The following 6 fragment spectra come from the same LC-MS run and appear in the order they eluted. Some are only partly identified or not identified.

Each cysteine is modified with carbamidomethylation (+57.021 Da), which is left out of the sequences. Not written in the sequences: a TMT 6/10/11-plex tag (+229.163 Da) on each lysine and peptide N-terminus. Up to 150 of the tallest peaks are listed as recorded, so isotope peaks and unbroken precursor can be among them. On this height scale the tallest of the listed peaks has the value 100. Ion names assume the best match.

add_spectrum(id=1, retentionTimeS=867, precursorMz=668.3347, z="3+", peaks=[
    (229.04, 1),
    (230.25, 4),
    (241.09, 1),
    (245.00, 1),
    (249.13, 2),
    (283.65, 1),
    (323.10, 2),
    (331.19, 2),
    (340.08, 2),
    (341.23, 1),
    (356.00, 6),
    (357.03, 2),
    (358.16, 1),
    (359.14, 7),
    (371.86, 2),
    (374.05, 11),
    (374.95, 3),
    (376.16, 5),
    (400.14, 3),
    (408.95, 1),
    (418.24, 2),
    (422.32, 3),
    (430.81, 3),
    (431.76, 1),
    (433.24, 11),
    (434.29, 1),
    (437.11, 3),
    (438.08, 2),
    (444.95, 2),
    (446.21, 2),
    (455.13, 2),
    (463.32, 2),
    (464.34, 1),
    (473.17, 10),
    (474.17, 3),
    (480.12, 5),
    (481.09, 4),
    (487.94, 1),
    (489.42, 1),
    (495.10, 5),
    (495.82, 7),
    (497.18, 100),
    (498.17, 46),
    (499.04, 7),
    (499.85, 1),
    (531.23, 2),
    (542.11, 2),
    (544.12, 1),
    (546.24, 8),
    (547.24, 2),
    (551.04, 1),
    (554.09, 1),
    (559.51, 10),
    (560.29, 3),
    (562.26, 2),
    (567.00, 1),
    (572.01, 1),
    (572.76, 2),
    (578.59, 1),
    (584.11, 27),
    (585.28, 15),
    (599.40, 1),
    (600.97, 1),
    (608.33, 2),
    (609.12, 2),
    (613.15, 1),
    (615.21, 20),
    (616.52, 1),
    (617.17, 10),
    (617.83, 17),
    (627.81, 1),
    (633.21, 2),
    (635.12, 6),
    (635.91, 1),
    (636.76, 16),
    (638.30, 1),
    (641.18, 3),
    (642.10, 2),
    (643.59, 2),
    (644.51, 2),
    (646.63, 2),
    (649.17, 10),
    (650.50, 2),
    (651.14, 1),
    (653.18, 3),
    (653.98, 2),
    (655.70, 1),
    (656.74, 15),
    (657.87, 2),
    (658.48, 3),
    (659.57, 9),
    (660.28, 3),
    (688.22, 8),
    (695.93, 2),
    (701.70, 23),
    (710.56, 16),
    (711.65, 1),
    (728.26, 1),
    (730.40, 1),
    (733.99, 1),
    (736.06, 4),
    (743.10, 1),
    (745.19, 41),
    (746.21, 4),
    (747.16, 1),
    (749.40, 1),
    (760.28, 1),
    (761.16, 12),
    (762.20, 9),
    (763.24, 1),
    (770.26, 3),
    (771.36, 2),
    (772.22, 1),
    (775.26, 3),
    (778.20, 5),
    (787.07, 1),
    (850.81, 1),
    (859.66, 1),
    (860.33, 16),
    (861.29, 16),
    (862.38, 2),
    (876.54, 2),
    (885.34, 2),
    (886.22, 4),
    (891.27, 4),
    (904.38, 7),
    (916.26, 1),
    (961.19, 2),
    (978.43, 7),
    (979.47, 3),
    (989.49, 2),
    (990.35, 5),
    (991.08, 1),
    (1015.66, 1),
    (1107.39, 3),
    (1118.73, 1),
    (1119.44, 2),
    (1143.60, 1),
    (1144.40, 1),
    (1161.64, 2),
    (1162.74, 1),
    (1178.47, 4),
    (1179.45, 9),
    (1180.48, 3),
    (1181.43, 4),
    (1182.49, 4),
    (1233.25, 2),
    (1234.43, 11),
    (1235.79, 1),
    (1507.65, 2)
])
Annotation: 497.18 y(4), 584.11 y(5), 770.26 y(7), 331.19 b(1), 418.24 b(2), 546.24 b(3), 761.16 b(5), 860.33 b(6), 989.49 b(7), 559.51 b(8)²⁺, 617.17 b(9)²⁺, 710.56 b(11)²⁺, 480.12 y(4)-NH3, 653.18 y(6)-H2O, 615.21 b(4)-H2O, 745.19 b(12)-H2O²⁺, 701.70 b(11)-H2O²⁺ or b(11)-NH3²⁺, 498.17 y(4) iso1, 547.24 b(3) iso1, 771.36 y(7) iso1
Peptide call: TSQSQVEEDVSSPPQR
Probability correct: 0.99
Modifications: only the fixed ones
Elemental formula: C79[13C]4H136N23[15N]O33
Species: Homo sapiens
Stretches of unproven order: S4-Q5, V10-S11, P13-R16

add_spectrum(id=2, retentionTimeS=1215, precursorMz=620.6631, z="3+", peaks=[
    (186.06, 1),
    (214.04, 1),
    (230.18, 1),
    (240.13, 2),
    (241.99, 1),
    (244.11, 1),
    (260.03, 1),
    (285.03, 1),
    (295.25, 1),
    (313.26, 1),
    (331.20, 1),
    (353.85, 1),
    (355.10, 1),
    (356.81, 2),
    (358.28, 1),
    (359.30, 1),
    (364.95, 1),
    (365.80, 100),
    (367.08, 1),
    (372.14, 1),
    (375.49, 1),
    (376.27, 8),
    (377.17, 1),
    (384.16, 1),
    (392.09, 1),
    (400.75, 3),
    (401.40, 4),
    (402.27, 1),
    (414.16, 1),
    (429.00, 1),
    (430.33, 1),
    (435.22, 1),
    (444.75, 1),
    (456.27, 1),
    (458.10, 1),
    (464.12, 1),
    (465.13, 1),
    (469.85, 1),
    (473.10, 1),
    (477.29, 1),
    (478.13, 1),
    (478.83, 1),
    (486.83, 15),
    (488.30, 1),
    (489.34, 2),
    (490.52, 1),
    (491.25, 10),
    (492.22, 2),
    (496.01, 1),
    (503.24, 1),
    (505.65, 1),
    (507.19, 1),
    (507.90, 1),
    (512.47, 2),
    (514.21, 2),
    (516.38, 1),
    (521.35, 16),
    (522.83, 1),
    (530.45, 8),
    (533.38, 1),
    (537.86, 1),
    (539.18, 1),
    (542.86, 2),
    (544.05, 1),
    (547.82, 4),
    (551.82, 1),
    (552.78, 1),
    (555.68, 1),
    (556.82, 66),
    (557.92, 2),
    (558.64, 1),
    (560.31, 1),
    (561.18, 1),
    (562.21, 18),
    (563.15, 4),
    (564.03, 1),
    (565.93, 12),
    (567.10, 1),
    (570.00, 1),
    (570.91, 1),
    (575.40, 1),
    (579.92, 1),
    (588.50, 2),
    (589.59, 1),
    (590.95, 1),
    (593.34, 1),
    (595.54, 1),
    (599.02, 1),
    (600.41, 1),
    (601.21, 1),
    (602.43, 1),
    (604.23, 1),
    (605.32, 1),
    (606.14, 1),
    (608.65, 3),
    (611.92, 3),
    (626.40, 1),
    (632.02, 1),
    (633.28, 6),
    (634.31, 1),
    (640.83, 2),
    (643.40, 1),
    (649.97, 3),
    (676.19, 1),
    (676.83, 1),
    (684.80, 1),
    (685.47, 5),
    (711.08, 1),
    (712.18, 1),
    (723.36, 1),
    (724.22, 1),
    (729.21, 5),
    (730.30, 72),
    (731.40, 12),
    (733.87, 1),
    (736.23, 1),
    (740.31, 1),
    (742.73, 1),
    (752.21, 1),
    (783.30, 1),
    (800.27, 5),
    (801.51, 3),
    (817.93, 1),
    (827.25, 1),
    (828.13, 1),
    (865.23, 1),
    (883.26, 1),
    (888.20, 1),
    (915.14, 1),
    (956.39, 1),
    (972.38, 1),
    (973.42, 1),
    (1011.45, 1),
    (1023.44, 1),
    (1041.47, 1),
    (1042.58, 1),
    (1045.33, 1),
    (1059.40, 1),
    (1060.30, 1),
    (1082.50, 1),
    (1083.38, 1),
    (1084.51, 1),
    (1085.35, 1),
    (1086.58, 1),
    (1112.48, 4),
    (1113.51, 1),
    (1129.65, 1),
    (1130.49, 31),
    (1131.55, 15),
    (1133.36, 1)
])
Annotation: 376.27 y(1), 491.25 y(2), 562.21 y(3), 633.28 y(4), 730.30 y(5), 365.80 y(5)²⁺, 401.40 y(6)²⁺, 729.21 b(4), 800.27 b(5), 486.83 b(7)²⁺, 1130.49 b(9), 565.93 b(9)²⁺, 649.97 b(11)²⁺, 685.47 b(12)²⁺, 521.35 b(8)-H2O²⁺, 1112.48 b(9)-H2O, 556.82 b(9)-H2O²⁺, 640.83 b(11)-H2O²⁺, 377.17 y(1) iso1, 492.22 y(2) iso1, 563.15 y(3) iso1, 634.31 y(4) iso1, 731.40 y(5) iso1, 1113.51 b(9)-H2O iso1
Peptide call: EELQAN(deam)GSAPAADK
Probability correct: 0.99
Modifications: deamidation on N6
Elemental formula: C73[13C]8H132N18[15N]2O29
Species: Homo sapiens
Stretches of unproven order: E1-Q4, N6-G7

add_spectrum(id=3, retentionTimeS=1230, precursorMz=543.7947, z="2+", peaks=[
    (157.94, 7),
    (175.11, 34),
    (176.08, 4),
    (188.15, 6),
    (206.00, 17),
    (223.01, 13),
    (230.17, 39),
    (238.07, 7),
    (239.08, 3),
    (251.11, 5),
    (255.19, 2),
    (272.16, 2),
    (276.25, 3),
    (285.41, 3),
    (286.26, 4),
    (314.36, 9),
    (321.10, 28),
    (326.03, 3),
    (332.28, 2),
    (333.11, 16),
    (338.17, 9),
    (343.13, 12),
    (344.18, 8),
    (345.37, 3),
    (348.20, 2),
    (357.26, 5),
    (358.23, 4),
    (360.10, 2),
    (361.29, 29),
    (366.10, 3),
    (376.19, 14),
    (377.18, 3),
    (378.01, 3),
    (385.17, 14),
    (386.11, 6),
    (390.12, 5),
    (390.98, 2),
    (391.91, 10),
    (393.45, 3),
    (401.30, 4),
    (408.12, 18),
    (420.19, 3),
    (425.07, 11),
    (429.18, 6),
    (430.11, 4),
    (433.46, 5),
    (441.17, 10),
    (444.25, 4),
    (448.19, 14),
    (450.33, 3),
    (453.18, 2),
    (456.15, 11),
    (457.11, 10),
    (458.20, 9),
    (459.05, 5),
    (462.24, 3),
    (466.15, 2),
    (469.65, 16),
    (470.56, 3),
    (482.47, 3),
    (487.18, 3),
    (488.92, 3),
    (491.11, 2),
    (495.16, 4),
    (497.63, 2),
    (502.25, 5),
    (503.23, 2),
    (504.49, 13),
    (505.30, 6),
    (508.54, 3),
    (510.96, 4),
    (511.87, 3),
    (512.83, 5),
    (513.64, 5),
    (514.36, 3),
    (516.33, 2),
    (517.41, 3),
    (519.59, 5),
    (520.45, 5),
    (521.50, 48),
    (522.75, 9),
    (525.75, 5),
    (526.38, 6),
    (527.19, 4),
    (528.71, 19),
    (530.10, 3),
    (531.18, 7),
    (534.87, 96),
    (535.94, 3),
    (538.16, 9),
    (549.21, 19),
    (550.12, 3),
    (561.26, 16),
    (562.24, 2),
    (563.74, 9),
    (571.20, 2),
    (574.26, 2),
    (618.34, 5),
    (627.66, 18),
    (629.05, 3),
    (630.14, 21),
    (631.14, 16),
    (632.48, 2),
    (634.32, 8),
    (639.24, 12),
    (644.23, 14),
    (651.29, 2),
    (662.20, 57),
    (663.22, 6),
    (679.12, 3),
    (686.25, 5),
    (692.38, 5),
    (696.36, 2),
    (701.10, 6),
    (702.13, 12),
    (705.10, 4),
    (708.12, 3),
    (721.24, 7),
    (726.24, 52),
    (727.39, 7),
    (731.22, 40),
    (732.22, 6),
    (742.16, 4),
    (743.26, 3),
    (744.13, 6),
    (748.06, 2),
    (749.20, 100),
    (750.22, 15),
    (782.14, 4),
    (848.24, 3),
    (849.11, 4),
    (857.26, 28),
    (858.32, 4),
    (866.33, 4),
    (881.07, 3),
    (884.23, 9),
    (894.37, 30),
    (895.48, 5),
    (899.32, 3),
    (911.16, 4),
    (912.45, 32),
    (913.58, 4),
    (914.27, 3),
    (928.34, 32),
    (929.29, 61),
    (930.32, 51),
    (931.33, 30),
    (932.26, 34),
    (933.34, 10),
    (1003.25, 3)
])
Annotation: 175.11 y(1), 338.17 y(2), 425.07 y(3), 538.16 y(4), 639.24 y(5), 726.24 y(6), 361.29 b(1), 448.19 b(2), 549.21 b(3), 662.20 b(4), 749.20 b(5), 912.45 b(6), 321.10 y(2)-NH3, 408.12 y(3)-NH3, 531.18 b(3)-H2O, 644.23 b(4)-H2O, 894.37 b(6)-H2O, 333.11 a(1), 420.19 a(2), 534.87 precursor-H2O²⁺, 550.12 b(3) iso1, 663.22 b(4) iso1, 727.39 y(6) iso1, 750.22 b(5) iso1, 895.48 b(6)-H2O iso1, 913.58 b(6) iso1
Peptide call: MSTLSYR
Probability correct: 0.99
Modifications: only the fixed ones
Elemental formula: C44[13C]4H80N11[15N]O14S
Species: Homo sapiens
Stretches of unproven order: none

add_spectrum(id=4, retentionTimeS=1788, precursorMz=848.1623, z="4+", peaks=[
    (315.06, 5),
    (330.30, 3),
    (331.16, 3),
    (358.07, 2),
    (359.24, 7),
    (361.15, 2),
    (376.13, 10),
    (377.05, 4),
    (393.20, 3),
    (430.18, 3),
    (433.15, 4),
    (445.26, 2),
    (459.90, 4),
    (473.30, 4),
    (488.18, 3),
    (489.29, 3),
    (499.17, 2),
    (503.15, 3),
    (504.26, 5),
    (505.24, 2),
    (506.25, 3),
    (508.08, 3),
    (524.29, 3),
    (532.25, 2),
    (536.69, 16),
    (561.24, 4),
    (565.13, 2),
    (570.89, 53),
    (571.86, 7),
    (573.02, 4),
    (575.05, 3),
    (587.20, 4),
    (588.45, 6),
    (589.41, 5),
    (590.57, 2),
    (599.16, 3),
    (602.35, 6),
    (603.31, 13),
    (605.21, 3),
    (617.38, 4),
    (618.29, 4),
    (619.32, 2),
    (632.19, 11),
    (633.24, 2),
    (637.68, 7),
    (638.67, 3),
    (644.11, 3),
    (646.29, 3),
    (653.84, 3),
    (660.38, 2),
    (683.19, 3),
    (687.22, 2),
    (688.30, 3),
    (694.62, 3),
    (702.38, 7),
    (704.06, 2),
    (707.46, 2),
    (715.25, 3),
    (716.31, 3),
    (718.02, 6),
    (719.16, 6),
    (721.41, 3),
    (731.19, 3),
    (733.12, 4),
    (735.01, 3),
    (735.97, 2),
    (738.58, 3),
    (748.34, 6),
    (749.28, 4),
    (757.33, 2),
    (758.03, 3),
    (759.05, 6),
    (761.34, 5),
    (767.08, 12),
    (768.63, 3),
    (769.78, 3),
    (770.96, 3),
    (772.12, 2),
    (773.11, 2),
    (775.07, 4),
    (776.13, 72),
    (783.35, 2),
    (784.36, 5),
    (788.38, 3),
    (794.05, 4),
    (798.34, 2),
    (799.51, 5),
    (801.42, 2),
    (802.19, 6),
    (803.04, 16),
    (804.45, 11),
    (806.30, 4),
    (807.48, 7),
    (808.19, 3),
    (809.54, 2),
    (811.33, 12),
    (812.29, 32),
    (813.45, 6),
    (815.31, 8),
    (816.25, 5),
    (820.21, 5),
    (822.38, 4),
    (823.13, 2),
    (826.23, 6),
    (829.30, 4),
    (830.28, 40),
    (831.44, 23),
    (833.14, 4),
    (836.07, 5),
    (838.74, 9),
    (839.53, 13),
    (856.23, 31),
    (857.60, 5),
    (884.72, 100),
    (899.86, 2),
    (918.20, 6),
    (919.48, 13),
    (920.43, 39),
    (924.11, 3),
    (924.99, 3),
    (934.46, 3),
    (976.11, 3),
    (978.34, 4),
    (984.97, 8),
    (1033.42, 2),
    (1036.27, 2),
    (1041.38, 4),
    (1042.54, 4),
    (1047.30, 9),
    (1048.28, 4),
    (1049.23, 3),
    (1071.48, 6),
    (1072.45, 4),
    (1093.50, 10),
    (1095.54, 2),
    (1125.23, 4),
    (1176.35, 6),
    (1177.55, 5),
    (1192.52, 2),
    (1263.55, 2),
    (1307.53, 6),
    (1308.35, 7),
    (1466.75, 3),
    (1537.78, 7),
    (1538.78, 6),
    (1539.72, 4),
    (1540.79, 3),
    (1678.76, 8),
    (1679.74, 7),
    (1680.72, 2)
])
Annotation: 376.13 y(1), 856.23 y(13)²⁺, 570.89 y(13)³⁺, 884.72 y(14)²⁺, 920.43 y(15)²⁺, 503.15 b(3), 632.19 b(4), 719.16 b(5), 1047.30 b(8), 1176.35 b(9), 811.33 b(13)²⁺, 839.53 b(14)²⁺, 1093.50 b(19)²⁺, 830.28 b(6)-NH3, 633.24 b(4) iso1, 831.44 b(6)-NH3 iso1, 1048.28 b(8) iso1, 1177.55 b(9) iso1
Peptide call: EGSESQAEEMNEAGPPLEANTETRPEK at M+1
Probability correct: 0.99
Modifications: only the fixed ones
Elemental formula: C134[13C]8H228N36[15N]2O55S
Species: Homo sapiens
Stretches of unproven order: E1-S3, Q6-E8, M10-E12, P15-A19, N20-E26

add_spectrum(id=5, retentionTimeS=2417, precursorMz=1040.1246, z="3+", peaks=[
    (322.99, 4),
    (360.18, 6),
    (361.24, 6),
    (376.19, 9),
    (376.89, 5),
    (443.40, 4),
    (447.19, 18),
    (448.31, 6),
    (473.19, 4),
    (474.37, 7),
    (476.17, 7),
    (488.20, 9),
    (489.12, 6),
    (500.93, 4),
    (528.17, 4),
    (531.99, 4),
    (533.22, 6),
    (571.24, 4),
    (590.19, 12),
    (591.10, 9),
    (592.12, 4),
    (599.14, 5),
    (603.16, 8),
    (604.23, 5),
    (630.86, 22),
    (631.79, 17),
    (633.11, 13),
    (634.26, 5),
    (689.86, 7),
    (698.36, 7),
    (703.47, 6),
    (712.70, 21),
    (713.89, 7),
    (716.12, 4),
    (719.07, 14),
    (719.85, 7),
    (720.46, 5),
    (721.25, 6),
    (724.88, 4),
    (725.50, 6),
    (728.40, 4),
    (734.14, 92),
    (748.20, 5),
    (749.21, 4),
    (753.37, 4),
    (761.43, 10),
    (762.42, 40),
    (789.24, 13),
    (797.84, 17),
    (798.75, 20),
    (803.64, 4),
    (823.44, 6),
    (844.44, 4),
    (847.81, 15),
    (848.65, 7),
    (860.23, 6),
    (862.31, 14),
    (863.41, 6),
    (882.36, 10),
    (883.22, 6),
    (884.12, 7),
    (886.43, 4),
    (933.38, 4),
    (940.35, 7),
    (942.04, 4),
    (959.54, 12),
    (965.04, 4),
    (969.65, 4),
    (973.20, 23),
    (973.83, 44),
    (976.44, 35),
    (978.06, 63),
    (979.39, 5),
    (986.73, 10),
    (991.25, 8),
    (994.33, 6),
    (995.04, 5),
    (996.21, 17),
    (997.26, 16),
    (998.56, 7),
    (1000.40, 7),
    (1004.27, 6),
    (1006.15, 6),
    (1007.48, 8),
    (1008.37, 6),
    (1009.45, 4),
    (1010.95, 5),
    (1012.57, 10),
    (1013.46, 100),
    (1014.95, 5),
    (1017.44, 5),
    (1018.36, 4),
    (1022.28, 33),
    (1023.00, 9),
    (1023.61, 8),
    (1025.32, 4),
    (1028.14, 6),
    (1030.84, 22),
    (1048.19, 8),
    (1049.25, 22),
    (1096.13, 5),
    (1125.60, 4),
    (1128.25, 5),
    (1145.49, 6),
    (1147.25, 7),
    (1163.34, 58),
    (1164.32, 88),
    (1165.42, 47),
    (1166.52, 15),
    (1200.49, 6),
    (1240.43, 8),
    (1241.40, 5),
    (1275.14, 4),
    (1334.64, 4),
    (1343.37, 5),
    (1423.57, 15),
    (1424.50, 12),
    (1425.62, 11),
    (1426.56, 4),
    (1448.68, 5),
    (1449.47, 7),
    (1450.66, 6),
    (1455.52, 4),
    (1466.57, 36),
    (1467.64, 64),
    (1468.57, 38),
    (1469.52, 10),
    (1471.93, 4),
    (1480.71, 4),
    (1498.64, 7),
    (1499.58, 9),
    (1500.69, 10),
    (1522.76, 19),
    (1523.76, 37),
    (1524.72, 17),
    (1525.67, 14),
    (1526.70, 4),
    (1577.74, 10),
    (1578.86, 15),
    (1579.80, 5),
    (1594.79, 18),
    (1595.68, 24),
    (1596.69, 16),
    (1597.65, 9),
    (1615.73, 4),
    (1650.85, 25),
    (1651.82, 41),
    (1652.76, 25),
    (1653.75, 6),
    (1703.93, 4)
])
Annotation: 361.24 y(3), 476.17 y(4), 590.19 y(5), 882.36 y(7), 1125.60 y(9), 1240.43 y(10), 1466.57 y(12), 734.14 y(12)²⁺, 1594.79 y(13), 797.84 y(13)²⁺, 847.81 y(14)²⁺, 533.22 b(3), 862.31 b(6), 1163.34 b(9), 1423.57 b(11), 1522.76 b(12), 1650.85 b(13), 844.44 b(6)-H2O, 959.54 b(7)-H2O, 1145.49 b(9)-H2O, 996.21 y(8) or b(16)²⁺, 863.41 b(6) iso1, 883.22 y(7) iso1, 1241.40 y(10) iso1, 1424.50 b(11) iso1
Peptide call: GDMVTEDADPYVQPEDENYENDSVR at M+2
Probability correct: 0.80
Other possibilities: GDMVTEDADPYVQPEDEN(deam)YENDSVR at M+1 - 0.15
Species: Homo sapiens

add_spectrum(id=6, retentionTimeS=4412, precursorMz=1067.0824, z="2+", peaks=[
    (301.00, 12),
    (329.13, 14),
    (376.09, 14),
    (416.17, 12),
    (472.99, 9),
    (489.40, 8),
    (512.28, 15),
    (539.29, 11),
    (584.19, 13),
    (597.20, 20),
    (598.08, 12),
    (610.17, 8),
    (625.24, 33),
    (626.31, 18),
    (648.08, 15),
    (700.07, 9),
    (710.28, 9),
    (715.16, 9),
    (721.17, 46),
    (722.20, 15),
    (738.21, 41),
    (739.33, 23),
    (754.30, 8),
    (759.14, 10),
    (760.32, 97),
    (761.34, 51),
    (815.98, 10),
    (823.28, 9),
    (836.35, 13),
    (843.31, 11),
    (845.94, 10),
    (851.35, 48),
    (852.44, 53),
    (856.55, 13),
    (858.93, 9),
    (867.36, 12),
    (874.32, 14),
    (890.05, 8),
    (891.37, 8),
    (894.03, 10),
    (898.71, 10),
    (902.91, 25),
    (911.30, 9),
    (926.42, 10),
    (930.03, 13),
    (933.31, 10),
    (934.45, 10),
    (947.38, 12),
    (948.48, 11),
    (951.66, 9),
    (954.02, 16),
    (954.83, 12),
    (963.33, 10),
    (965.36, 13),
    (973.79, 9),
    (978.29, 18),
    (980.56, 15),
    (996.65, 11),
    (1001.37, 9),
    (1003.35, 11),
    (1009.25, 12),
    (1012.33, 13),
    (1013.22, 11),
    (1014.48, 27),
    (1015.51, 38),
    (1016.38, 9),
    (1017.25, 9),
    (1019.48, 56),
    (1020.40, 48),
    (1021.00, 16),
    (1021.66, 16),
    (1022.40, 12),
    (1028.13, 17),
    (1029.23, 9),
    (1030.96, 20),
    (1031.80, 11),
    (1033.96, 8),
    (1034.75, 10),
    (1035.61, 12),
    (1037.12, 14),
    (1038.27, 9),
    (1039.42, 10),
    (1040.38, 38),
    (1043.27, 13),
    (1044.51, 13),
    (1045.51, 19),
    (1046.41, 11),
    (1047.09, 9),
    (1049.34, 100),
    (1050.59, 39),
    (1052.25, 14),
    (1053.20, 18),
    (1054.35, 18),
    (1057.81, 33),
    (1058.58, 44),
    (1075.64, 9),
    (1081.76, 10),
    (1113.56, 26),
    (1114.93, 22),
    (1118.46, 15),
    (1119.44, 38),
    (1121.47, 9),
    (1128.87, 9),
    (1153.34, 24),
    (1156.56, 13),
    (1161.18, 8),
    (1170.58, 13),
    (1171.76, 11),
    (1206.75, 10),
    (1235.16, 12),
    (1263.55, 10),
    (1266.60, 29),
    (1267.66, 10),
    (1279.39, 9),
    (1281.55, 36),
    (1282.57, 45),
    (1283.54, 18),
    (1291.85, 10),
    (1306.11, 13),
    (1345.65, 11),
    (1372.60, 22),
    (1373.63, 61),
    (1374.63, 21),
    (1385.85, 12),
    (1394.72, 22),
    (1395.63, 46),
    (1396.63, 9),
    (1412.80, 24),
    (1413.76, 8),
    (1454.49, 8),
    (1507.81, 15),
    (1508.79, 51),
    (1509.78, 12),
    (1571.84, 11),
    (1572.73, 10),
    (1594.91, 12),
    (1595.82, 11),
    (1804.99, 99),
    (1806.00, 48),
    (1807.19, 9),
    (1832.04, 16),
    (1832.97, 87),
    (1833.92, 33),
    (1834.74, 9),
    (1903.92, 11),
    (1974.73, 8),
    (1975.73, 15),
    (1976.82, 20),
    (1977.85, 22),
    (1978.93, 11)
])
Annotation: 416.17 y(4), 760.32 y(7), 1019.48 y(10), 1118.46 y(11), 1281.55 y(12), 1394.72 y(13), 1507.81 y(14), 754.30 y(14)²⁺, 1832.04 y(17), 301.00 b(1), 512.28 b(3), 625.24 b(4), 738.21 b(5), 851.35 b(6), 1014.48 b(7), 1113.56 b(8), 1170.58 b(9), 1372.60 b(11), 996.65 b(7)-H2O, 597.20 a(4), 710.28 a(5), 1057.81 precursor-H2O²⁺, 626.31 b(4) iso1, 739.33 b(5) iso1, 761.34 y(7) iso1, 1171.76 b(9) iso1
Peptide call: APNILLYVGSDSQEALGR at M+1
Probability correct: 0.85
Other possibilities: APNILLYVGSDSQ(deam)EALGR - 0.10
Modifications: only the fixed ones
Elemental formula: C91[13C]4H155N24[15N]O30
Species: Homo sapiens
Stretches of unproven order: P2-N3, S10-D11, S12-E14, A15-R18

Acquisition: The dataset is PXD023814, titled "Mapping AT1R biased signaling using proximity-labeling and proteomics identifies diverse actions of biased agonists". The sample material stems from Homo sapiens. Experimental condition: material: cells (streptavidin-enriched proximity-labeled proteins); genotype: doxycycline-inducible AT1R-APEX overexpression; extract: biotin-streptavidin enrichment; method: TMT multiplexed labeling, Orbitrap. Proteins were digested with trypsin. MS2 fragmentation method: CID. The fragment scans are low resolution (about ±0.5 m/z).